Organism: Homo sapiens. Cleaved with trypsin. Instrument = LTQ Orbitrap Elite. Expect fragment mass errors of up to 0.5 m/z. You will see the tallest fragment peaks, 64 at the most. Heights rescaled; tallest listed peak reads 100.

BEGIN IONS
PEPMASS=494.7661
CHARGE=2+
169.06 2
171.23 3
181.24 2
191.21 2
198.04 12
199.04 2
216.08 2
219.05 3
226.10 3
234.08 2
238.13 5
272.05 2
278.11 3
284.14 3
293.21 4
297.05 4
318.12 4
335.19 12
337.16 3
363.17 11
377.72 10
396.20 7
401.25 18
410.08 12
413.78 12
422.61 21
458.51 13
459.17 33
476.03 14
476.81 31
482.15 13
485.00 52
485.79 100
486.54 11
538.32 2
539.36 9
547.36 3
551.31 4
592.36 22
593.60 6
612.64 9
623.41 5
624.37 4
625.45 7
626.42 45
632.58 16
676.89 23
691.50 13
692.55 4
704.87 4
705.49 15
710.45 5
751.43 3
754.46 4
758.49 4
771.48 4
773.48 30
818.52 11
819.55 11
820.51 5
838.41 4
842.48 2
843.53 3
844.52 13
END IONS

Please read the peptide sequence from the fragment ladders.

The precursor's neutral mass is 987.518 Da, given m/z 494.7661 and charge 2+.

y ions: C-terminus first, starting mass water plus a proton (19.018):
y 238.13: +219.11 = a gap, left open
y 539.36: +301.23 = a gap consistent with D + W
y 626.42: +87.06 = S
y 773.48: +147.06 = F
y 844.52: +71.04 = A
What remains between the final y ion and the whole peptide (MH+)? 144.00 = a gap consistent with G + S

b ladder as read from the N-terminus, with a proton (1.007) as the base:
b 216.08: +215.07 = a gap consistent with K/Q + S, or N + T
b 363.17: +147.09 = F
b 551.31: +188.14 = a gap consistent with G + M, or S + T
b 751.43: +200.12 = a gap consistent with A + E, or C + P, or L/I + S, or T + V
b 838.41: +86.98 = S
MH+ - H2O - last b ion: 132.10 = a gap, left open

From b 551.31, y 539.36 and the neutral mass: 101.14 = T

The steps fix (144.00 Da)AFST(200.12 Da)S(132.10 Da), where a mass stands for residues that they leave open.

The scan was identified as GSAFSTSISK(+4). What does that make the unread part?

144.00 = GS (calculated 144.053)
200.12 = SI (calculated 200.116)
132.10 = K(+4) (calculated 132.120)
Calculated mass 987.517 Da; observed 987.518 Da.

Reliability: high
Ions assigned: 198.04 [b3-H2O], 216.08 [b3], 238.13 [y2], 335.19 [a4], 363.17 [b4], 485.79 [precursor-H2O^2], 539.36 [y5], 551.31 [b6], 626.42 [y6], 751.43 [b8], 773.48 [y7], 838.41 [b9], 844.52 [y8]